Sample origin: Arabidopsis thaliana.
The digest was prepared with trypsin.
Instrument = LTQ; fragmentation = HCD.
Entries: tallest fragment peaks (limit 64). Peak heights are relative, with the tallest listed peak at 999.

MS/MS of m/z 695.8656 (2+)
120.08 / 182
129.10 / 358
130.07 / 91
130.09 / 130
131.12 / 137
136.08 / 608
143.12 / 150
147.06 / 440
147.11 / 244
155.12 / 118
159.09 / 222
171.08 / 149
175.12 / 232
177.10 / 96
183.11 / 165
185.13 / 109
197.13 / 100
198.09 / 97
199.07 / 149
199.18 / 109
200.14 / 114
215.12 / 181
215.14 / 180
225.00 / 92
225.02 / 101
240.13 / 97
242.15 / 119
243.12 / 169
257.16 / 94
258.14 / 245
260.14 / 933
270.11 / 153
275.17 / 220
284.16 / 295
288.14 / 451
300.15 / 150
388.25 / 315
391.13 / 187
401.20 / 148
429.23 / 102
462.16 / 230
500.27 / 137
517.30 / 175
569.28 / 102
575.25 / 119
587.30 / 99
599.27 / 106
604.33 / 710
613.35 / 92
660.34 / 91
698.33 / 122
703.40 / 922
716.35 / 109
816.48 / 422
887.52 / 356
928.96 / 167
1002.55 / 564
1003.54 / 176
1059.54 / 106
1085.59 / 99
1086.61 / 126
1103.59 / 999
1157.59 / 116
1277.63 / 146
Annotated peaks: {"y1-18": 129.10, "y1-17": 130.09, "y1": 147.11, "AI internal": 185.13, "LQ internal": 242.15, "y2-18": 257.16, "y2-17": 258.14, "a2": 260.14, "y2": 275.17, "b2": 288.14, "DAI internal": 300.15, "y3": 388.25, "C[Propionamide]TD internal": 391.13, "TDAI internal": 401.20, "IVSE internal": 429.23, "C[Propionamide]TDA internal": 462.16, "y4-17": 500.27, "y4": 517.30, "b5": 575.25, "y5-17": 587.30, "y5": 604.33, "y6": 703.40, "y7": 816.48, "y8": 887.52, "y9": 1002.55, "y10-18": 1085.59, "y10": 1103.59, "y11": 1277.63}
Candidate peptides:
1) IC[Propionamide]TDAIVSELQK (probable, 90%)
Modified residues: propionamide on C2; Chemical formula: C59H103N15O21S; Calculated monoisotopic mass: 1389.7174 Da; Bonds covered: 11 of 11; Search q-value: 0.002; Protein: Ribose-phosphate pyrophosphokinase 4 (PRS4, Q680A5); Protein's organism: Arabidopsis thaliana; Neutral mass: 1389.717 Da; Residues whose order the peaks leave open: none